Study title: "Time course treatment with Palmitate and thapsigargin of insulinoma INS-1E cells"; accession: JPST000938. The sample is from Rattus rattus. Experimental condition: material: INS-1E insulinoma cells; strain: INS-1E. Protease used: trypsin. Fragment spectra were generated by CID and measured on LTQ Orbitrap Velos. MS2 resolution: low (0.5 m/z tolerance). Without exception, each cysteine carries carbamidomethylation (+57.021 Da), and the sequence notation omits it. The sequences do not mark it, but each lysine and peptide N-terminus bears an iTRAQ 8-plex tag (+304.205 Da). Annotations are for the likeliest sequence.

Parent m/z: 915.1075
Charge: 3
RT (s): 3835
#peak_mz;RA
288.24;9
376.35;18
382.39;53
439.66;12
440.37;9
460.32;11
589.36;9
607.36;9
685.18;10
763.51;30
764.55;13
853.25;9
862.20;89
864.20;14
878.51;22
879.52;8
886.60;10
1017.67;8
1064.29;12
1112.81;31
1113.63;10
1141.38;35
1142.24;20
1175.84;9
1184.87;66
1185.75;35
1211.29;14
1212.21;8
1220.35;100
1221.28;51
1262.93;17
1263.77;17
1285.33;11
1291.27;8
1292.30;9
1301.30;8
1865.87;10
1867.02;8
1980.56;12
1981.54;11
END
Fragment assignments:
- y4, 460.32
- y6, 763.51
- y6^2, 382.39
- y7, 878.51
- y7^2, 439.66
- y11^2, 685.18
- y14^2, 864.20
- y18^2, 1064.29
- y19^2, 1112.81
- y20^2, 1141.38
- y21^2, 1184.87
- b1, 376.35
- b8, 1017.67
- b15, 1865.87
- b20^2, 1220.35
- b21^2, 1285.33
- a4, 589.36
- y6 iso1, 764.55
- y7 iso1, 879.52
- b15 iso1, 1867.02
Leading candidate: ASGPPSSETQEEFVDDFRVGER (prob. 99%)
Mods: only the fixed ones; Molecular formula: C110[13C]7H179N32[15N]O43; Calculated mass: 2742.3040 Da; Error: -1.2 ppm; Cleavages seen: 11 of 21; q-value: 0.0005; Precursor neutral mass: 2742.301 Da; Order taken from the database: P5-E8, T9-E11, E12-D15, F17-R18, V19-G20